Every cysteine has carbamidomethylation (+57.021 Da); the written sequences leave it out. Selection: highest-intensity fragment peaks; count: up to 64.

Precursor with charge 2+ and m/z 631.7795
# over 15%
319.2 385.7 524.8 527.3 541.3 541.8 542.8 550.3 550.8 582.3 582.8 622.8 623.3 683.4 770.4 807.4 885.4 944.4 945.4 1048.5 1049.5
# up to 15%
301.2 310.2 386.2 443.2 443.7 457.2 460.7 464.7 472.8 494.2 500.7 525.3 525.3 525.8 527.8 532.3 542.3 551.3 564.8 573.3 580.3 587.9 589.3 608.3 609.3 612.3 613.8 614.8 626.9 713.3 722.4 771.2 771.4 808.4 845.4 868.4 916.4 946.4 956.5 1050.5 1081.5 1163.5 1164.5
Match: VDYDSARHHY
ID confidence: 99%
Modified residues: none; Formula: C55H75N17O18; Mass error: -2.5 ppm; Matched intensity: 51%; Bond coverage: 9 of 9; Protein match: Myc box-dependent-interacting protein 1 (BIN1, O00499); Position in protein: 148-157; Neutral mass: 1261.544 Da; Stretches of unproven order: none
Annotated peaks: y2 319.2 | y4 612.3 | y5 683.4 | y6 770.4 | y6(2+) 385.7 | y7 885.4 | y7(2+) 443.2 | y8 1048.5 | y8(2+) 524.8 | y9 1163.5 | y9(2+) 582.3 | b5 580.3 | b7 807.4 | b8 944.4 | b9 1081.5 | b9(2+) 541.3 | y2-18 301.2 | y7-17 868.4 | y9-18(2+) 573.3 | a8 916.4 | precursor-18(2+) 622.8 | b7 isotope 808.4 | b8 isotope 945.4 | y8 isotope 1049.5

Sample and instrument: Sample species: Homo sapiens. Sample conditions: material: neural retina; clinical group: healthy (no visual impairment). The protein sample was treated with chymotrypsin for digestion. The data come from timsTOF Pro 2. Expect fragment mass errors of up to 0.5 m/z.